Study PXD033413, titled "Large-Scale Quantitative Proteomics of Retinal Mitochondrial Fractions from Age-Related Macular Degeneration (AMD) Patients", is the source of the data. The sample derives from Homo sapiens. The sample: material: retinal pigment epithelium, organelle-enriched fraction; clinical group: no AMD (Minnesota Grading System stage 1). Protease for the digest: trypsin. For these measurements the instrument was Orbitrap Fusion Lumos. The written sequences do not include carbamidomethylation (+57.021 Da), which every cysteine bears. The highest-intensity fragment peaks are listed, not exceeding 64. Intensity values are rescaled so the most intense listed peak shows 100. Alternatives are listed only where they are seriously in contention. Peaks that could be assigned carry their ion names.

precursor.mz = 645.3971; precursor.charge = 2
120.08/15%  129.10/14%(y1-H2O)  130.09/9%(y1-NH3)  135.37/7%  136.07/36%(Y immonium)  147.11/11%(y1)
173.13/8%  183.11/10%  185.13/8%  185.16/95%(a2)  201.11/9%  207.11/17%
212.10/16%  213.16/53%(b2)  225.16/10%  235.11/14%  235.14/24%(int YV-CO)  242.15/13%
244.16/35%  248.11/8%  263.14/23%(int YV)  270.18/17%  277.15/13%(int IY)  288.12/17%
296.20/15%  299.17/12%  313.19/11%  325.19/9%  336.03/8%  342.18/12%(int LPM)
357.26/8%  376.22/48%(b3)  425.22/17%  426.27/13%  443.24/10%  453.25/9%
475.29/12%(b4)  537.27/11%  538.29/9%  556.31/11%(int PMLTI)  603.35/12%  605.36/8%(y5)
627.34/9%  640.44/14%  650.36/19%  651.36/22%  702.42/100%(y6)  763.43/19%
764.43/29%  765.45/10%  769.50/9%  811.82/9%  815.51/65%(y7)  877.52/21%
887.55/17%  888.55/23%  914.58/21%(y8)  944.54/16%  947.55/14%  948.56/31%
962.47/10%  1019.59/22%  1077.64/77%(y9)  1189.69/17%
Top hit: VIYVLPMLTIK
Certainty: 0.99
Formula: C63H108N12O14S | Theoretical neutral mass: 1288.7829 Da | Precursor mass error: -2.5 ppm | Intensity explained: 49% | Bonds covered: 6 of 10 | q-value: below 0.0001 | Protein: Leucine--tRNA ligase, cytoplasmic (LARS1, Q9P2J5) | Location: 371-381 | Organism: Homo sapiens | Measured neutral mass: 1288.780 Da